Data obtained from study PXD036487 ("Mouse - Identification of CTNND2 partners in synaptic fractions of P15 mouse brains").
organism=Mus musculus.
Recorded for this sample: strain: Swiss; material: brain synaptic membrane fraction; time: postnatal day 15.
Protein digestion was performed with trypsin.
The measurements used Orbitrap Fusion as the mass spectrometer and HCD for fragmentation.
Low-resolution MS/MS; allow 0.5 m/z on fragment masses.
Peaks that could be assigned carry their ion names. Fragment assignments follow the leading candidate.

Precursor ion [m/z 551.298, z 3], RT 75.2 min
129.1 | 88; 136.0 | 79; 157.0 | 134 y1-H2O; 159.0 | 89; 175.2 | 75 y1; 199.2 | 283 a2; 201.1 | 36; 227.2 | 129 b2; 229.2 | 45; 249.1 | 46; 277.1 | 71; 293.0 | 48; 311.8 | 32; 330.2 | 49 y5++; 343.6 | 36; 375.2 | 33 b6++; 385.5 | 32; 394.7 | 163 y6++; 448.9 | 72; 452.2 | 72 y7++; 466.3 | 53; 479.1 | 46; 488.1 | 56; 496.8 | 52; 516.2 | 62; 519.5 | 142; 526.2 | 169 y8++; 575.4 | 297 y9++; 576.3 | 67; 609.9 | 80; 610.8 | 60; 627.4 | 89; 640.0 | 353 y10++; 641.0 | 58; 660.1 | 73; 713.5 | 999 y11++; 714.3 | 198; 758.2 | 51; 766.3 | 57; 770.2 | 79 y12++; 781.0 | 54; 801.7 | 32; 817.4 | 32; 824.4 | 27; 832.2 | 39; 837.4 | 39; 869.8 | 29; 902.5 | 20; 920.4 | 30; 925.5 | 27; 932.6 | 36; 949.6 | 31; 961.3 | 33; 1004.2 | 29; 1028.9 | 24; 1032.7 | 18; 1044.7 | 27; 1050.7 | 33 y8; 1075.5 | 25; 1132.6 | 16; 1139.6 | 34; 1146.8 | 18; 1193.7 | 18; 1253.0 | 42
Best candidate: ILFEVFDENRLTR
Chance of being right: 50%
Could also be: LLFEVFDENRLTR (50%)
Neutral mass: 1650.872 Da